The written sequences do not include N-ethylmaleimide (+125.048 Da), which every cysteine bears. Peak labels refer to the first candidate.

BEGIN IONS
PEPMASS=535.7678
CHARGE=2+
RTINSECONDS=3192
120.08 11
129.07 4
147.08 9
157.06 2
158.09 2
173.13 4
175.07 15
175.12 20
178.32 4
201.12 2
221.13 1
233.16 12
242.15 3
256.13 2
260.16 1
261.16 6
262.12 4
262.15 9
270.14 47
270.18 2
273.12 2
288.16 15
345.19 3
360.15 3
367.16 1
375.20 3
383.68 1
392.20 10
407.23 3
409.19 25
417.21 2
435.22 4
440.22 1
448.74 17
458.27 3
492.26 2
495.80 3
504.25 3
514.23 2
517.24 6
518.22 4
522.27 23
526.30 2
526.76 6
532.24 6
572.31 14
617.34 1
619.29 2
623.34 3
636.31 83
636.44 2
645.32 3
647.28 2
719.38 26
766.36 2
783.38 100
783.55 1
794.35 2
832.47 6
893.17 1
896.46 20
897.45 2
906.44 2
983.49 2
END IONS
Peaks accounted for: 175.12 y1+ +R, 262.15 y2+ +S, 409.19 y3+ +M[+15.9949], 522.27 y4+ +I, 636.31 y5+ +N, 783.38 y6+ +F, 392.20 y6++, 896.46 y7+ +L, 448.74 y7++, 983.49 y8+ +S, 492.26 y8++, 175.07 b2+ +SS, 288.16 b3+ +L, 435.22 b4+ +F, 158.09 y1-NH3+, 345.19 y3-CH4SO+, 458.27 y4-CH4SO+, 572.31 y5-CH4SO+, 619.29 y5-NH3+, 719.38 y6-CH4SO+, 766.36 y6-NH3+, 383.68 y6-NH3++, 832.47 y7-CH4SO+, 440.22 y7-NH3++, 157.06 b2-H2O+, 270.14 b3-H2O+, 417.21 b4-H2O+, 532.24 b5-NH3+, 645.32 b6-NH3+, 147.08 a2+, 260.16 a3+, 407.23 a4+, 526.76 p-H2O++, 173.13 internal-SL-CO, 201.12 internal-SL, 233.16 internal-LF-CO, 261.16 internal-LF, 262.12 internal-FN, 375.20 internal-LFN, 120.08 Imm-F
Sequences that fit:
1. SSLFNIM[+15.9949]SR | 99%
Elemental formula: C45H75N13O15S | Calculated mass: 1069.5226 Da | Error: -1.5 ppm | Explained intensity: 90% | Precursor neutral mass: 1069.521 Da | Order taken from the database: none

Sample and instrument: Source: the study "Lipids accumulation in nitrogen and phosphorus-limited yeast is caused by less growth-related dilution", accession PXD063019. Species in the dataset: Yarrowia lipolytica and Rhodotorula toruloides. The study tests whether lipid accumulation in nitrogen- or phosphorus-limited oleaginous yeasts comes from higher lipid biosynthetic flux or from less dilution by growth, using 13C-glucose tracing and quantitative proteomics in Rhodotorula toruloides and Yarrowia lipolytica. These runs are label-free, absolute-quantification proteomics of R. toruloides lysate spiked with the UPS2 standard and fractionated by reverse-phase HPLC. Sample conditions: strain: IFO0880; material: cells; method: label-free data-dependent acquisition, Orbitrap Fusion Lumos. Protease: trypsin. Fragment ions were generated by HCD.